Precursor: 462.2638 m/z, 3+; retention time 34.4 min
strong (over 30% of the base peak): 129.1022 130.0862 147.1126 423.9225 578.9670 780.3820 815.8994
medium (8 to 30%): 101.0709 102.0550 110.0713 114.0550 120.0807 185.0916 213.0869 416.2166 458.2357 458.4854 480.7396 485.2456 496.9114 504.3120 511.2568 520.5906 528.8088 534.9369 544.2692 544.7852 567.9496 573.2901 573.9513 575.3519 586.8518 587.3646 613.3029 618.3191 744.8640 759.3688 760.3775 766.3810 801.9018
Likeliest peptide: DPVQKELATQKK
Confidence: probable
Mods: none; Explained intensity: 38%; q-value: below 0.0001; Measured neutral mass: 1383.770 Da; Order not fixed by the main ion series: V3-L7, T9-K11
Fragment annotation: 129.10 [y1-H2O+]; 130.09 [y1-NH3+]; 147.11 [y1+]; 423.92 [y11+++]; 586.85 [y10++]; 102.06 [immonium E]; 185.09 [a2+]; 575.35 [y5+]; 528.81 [y9-NH3++]; 101.07 [immonium Q]; 213.09 [b2+]; 504.31 [y4+]

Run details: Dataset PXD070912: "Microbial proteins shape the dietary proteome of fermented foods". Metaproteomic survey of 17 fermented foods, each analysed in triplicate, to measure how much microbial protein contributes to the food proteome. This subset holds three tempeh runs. Conditions of this sample: material: tempeh; extract: SDS lysate, S-Trap tryptic peptides. Peptides were generated by digestion with trypsin. Mass spectrometer: Orbitrap Exploris 480. Fragmentation method: HCD.